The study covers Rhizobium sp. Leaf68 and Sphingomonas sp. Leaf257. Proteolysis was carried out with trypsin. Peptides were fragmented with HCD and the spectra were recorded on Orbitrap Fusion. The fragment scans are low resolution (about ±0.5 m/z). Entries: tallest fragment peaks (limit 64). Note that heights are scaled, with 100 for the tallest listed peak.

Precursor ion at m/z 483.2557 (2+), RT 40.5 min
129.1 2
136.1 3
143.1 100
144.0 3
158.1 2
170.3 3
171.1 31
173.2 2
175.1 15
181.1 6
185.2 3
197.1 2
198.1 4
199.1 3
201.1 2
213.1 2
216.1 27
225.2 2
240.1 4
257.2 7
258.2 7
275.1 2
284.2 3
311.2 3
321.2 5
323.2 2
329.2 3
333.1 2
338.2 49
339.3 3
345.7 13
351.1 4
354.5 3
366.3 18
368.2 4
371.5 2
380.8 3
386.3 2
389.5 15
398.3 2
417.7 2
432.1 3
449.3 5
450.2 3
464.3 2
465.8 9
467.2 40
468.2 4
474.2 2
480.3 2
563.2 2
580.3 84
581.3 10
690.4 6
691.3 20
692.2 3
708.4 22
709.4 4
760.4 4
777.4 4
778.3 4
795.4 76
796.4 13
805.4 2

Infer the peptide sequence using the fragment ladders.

Precursor m/z = 483.2557, charge = 2+, neutral mass = 964.497 Da.

Series: y; read from: C-terminus; start: water plus a proton (19.018):
y1 175.1: +156.1 = R
y2 338.2: +163.1 = Y
y3 467.2: +129.0 = E
y4 580.3: +113.1 = L/I
y5 708.4: +128.1 = K/Q
y6 795.4: +87.0 = S
Delta (MH+ - last y): 170.1 = maybe A + V, or G + L/I; order not shown

b-ion series, N-terminus onward, starting at 1.007 (a proton):
b2 171.1: +170.1 = maybe A + V, or G + L/I; order not shown
b3 258.2: +87.1 = S
b4 386.3: +128.1 = K/Q

These singly charged ions give only part of the sequence: [170.1 Da]S(K/Q)LEYR. I and L are not distinguished.

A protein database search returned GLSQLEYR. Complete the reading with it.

170.1: GL, 170.106 by calculation
Its calculated mass is 964.498 Da, and the precursor gives 964.497.

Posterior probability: 99%
What each peak is: 175.1: y1 +R, 338.2: y2 +Y, 467.2: y3 +E, 580.3: y4 +L, 708.4: y5 +Q, 795.4: y6 +S, 171.1: b2 +GL, 258.2: b3 +S, 386.3: b4 +Q, 158.1: y1-NH3, 321.2: y2-NH3, 449.3: y3-H2O, 690.4: y5-H2O, 691.3: y5-NH3, 345.7: y5-H2O 2+, 777.4: y6-H2O, 240.1: b3-H2O, 368.2: b4-H2O, 143.1: a2, 136.1: Imm-Y, 468.2: y3 iso1, 581.3: y4 iso1, 692.2: y5-NH3 iso1, 709.4: y5 iso1, 796.4: y6 iso1